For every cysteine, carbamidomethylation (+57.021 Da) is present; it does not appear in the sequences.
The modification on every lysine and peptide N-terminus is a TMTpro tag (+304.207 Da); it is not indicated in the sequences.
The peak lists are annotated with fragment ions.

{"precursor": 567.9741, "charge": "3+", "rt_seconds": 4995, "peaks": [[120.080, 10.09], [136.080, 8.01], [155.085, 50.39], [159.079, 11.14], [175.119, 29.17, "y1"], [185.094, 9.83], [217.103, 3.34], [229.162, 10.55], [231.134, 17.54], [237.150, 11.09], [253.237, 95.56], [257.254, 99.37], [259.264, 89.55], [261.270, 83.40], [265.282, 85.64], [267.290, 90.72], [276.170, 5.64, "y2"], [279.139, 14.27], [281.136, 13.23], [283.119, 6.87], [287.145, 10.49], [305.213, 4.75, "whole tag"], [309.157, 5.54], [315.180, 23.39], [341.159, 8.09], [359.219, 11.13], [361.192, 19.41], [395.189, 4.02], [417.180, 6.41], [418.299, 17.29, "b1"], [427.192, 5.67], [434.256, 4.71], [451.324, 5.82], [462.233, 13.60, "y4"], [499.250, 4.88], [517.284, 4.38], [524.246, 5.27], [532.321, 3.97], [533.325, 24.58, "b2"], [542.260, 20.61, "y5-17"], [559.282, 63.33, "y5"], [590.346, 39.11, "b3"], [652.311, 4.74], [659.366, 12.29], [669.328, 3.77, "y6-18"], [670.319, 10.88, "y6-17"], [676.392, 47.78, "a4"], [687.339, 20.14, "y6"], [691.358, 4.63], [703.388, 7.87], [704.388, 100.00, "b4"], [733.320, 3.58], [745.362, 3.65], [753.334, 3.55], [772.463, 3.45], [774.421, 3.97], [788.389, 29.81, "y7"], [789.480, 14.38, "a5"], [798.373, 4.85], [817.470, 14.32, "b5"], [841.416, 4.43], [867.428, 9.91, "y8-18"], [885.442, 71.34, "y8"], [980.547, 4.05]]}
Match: LDGNLPTQPGETR
Reliability: 99%
Alternatives: n/a
Mods: only the fixed ones
Order taken from the database: G10-E11

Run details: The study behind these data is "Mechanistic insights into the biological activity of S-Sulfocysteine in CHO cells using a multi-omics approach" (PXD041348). Organism(s): Cricetulus griseus. Conditions of this sample: run type: fraction series; strain: CHO-K1 GS; material: cells; extract: tryptic peptides, high pH reversed-phase fraction; fraction: fraction 2. Proteolytic enzyme: trypsin. The mass spectrometer was timsTOF Pro.